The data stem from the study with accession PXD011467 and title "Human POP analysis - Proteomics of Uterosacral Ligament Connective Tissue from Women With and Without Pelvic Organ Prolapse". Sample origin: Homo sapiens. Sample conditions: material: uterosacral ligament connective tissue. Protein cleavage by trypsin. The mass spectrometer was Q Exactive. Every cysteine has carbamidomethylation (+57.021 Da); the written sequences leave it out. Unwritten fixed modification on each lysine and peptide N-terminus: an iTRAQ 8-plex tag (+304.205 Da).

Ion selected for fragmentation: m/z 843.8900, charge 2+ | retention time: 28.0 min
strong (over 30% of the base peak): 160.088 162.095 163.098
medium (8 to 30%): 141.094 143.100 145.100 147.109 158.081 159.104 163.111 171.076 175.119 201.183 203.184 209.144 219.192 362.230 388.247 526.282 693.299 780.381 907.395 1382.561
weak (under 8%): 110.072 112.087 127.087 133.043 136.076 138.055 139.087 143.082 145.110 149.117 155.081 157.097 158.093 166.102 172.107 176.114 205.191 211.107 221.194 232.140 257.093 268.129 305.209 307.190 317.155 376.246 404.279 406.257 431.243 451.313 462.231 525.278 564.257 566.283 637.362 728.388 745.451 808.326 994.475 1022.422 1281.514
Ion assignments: [(175.12, "y1"), (232.14, "y2"), (564.26, "y5"), (693.30, "y6"), (808.33, "y7"), (907.40, "y8"), (1022.42, "y9"), (1281.51, "y11"), (406.26, "b1"), (566.28, "b2"), (780.38, "b4"), (994.48, "b6"), (158.09, "y1-NH3"), (637.36, "a3"), (112.09, "imm R-NH3"), (133.04, "imm C(cam)")]
Sequence: TCVDVDECATGR (high, 99%)
Modified residues: only the fixed ones
Elemental formula: C59[13C]7H111N20[15N]O26S2
Monoisotopic mass: 1685.7656 Da
Share of listed intensity explained: 17%
Backbone bonds with an ion: 9 of 11
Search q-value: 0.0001
From protein: Nephronectin (NPNT, Q6UXI9)
Position in protein: 166-177
Species: Homo sapiens